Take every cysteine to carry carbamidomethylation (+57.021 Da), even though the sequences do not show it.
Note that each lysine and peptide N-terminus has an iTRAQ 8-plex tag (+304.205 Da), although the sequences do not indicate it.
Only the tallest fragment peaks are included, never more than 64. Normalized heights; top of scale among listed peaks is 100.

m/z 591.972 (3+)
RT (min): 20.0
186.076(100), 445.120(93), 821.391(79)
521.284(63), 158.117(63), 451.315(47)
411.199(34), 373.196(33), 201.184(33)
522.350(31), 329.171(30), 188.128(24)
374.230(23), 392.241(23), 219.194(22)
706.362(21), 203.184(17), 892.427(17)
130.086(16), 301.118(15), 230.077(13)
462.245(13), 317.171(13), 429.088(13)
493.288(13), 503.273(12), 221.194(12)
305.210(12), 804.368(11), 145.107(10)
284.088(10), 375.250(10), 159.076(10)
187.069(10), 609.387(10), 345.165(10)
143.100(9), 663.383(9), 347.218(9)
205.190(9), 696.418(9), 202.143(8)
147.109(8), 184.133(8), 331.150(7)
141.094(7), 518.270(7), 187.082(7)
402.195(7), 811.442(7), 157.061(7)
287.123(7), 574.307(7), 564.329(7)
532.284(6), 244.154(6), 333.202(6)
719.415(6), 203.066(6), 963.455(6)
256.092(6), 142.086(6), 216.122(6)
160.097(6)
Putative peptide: SEANDAADSSAK (0.99)
Elemental formula: C58[13C]14H120N20[15N]2O29
Calculated mass: 1772.9002 Da
Explained intensity: 32%
Bonds covered: 10 of 11
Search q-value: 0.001
Measured neutral mass: 1772.894 Da
Peak labels: [(821.391, "b5"), (521.284, "b2"), (451.315, "y1"), (522.350, "y2"), (392.241, "b1"), (706.362, "b4"), (892.427, "b6"), (493.288, "a2"), (503.273, "b2-H2O"), (305.210, "cleaved tag"), (804.368, "b5-NH3"), (609.387, "y3"), (696.418, "y4"), (811.442, "y5"), (574.307, "b3-H2O"), (564.329, "a3"), (963.455, "b7")]

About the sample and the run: This one is from Rattus rattus. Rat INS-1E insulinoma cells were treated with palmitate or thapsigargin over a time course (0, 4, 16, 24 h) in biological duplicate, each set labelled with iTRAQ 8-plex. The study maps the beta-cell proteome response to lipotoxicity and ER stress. Sample details: material: INS-1E insulinoma cells; strain: INS-1E. The protease used was trypsin. Acquisition details: instrument LTQ Orbitrap Velos, fragmentation HCD.